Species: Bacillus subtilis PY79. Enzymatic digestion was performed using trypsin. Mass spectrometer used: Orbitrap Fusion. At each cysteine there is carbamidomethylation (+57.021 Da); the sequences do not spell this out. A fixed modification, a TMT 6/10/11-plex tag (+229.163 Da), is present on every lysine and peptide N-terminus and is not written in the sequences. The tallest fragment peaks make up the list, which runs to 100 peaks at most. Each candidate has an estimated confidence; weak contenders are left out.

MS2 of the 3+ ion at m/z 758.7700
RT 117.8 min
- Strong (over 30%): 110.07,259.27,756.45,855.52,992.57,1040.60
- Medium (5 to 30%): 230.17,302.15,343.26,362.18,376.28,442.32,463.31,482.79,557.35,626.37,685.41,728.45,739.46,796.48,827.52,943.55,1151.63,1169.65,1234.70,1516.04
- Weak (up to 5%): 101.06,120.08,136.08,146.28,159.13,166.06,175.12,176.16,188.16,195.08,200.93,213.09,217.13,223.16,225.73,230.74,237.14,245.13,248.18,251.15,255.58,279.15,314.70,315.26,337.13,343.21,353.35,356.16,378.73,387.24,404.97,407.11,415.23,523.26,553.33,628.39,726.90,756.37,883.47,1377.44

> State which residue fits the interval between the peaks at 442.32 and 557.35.
The difference is 115.03, which corresponds to asparagine (N) with deamidation, residue mass 115.03.

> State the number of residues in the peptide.
The peptide has 17 residues.

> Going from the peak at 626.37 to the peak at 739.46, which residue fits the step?
The spacing of 113.09 matches leucine or isoleucine (L/I), whose residue mass is 113.08.

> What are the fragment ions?
376.28 = y1 +K; 463.31 = y2 +S; 626.37 = y3 +Y; 739.46 = y4 +I; 796.48 = y5 +G; 943.55 = y6 +F; 1040.60 = y7 +P; 1169.65 = y8 +E; 343.26 = b1 +L; 442.32 = b2 +V; 557.35 = b3 +N[Deamidated]; 628.39 = b4 +A; 685.41 = b5 +G; 756.45 = b6 +A; 855.52 = b7 +V; 992.57 = b8 +H; 553.33 = b9++ +L; 1234.70 = b10 +E; 223.16 = y2-H2O++; 1151.63 = y8-H2O; 315.26 = a1; 728.45 = a6; 827.52 = a7; 217.13 = internal-PF-CO; 237.14 = internal-VH; 245.13 = internal-PF; 251.15 = internal-HL; 302.15 = internal-PFG; 415.23 = internal-PFGI; 110.07 = Imm-H; 120.08 = Imm-F; 136.08 = Imm-Y; 230.17 = whole tag

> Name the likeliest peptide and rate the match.
- LVN[Deamidated]AGAVHLEPFGIYSK (very high, 99%)

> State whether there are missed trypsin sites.
None.